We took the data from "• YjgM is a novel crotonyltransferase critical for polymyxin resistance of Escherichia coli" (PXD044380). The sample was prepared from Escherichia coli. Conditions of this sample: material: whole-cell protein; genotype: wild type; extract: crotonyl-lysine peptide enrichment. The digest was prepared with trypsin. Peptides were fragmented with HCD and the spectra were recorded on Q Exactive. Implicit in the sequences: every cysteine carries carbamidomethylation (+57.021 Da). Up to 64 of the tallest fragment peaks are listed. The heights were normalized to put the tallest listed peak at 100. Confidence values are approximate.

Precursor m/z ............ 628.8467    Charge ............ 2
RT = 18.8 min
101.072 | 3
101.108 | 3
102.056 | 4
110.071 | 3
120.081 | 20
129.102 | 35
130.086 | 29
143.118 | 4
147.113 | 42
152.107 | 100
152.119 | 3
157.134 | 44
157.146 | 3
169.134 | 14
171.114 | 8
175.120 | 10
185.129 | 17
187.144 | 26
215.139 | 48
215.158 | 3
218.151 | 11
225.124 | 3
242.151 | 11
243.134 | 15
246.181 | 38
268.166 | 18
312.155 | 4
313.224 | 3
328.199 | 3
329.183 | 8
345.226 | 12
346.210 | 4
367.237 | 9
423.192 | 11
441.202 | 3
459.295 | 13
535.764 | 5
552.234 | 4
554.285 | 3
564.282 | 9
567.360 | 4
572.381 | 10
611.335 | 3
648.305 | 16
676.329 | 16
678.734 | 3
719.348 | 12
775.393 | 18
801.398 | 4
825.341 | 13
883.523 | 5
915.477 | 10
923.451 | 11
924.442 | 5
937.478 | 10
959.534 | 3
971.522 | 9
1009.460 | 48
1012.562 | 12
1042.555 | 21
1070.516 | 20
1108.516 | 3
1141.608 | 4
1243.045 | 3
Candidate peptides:
#1 TIAK(cr)VTDDIGR, very strong, 99%
Formula: C54H93N15O19 | Theoretical neutral mass: 1255.6772 Da | Precursor mass error: +1.3 ppm | Species: Escherichia coli
Peaks accounted for: 175.120 y1+, 187.144 a2+, 215.139 b2+, 268.166 b3-H2O+, 328.199 y3-NH3+, 345.226 y3+, 367.237 internal AK(cr)V, 676.329 y6+, 775.393 y7+, 971.522 y8+, 1042.555 y9+